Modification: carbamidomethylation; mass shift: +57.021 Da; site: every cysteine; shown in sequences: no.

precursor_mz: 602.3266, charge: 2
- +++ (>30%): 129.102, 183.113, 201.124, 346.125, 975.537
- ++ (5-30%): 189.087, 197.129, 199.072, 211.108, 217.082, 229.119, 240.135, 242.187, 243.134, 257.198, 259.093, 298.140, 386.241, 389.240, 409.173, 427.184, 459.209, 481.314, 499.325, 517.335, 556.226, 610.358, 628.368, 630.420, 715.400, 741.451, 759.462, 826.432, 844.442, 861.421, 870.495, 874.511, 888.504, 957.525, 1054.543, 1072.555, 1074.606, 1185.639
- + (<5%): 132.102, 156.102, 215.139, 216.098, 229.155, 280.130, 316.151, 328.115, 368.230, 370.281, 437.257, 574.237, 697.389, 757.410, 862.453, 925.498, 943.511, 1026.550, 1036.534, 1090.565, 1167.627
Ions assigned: 132.102 is y1 | 389.240 is y3 | 517.335 is y4 | 630.420 is y5 | 759.462 is y6 | 888.504 is y7 | 975.537 is y8 | 1074.606 is y9 | 229.119 is b2 | 316.151 is b3 | 574.237 is b5 | 943.511 is b8 | 1072.555 is b9 | 243.134 is y2-H2O | 499.325 is y4-H2O | 741.451 is y6-H2O | 870.495 is y7-H2O | 957.525 is y8-H2O | 211.108 is b2-H2O | 298.140 is b3-H2O | 427.184 is b4-H2O | 556.226 is b5-H2O | 925.498 is b8-H2O | 1054.543 is b9-H2O | 201.124 is a2 | 189.087 is int(SE-CO) | 199.072 is int(SE-H2O) | 217.082 is int(SE) | 242.187 is int(IK) | 257.198 is int(KK) | 259.093 is int(EE) | 328.115 is int(SEE-H2O) | 346.125 is int(SEE) | 368.230 is int(KKE-H2O) | 370.281 is int(IKK) | 386.241 is int(KKE) | 459.209 is int(SEEI)
Leading candidate: EVSEEIKKEL (99%)
Mods: none; Molecular formula: C52H90N12O20; Matched intensity: 70%; Bond coverage: 9 of 9; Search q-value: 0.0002; Source protein: Uncharacterized protein B0035.15 (B0035.15, Q17439); Species: Caenorhabditis elegans; Specificity: one end was not made by the enzyme

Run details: Source species: Caenorhabditis elegans. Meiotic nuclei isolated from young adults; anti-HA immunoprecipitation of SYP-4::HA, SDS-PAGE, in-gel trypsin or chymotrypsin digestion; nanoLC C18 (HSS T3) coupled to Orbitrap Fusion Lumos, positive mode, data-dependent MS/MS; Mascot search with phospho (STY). Conditions of this sample: strain: syp-4::ha(ie29); gfp::cosa-1(meIs8); genotype: HA-tagged SYP-4, GFP-tagged COSA-1; material: meiotic nuclei from germline; time: young adult (48 hours after L1); medium: peptone-enriched nematode growth medium with E. coli OP50; treatment: bait: anti-HA antibody (SYP-4::HA); extract: anti-HA immunoprecipitation, in-gel digestion. The digest was prepared with chymotrypsin.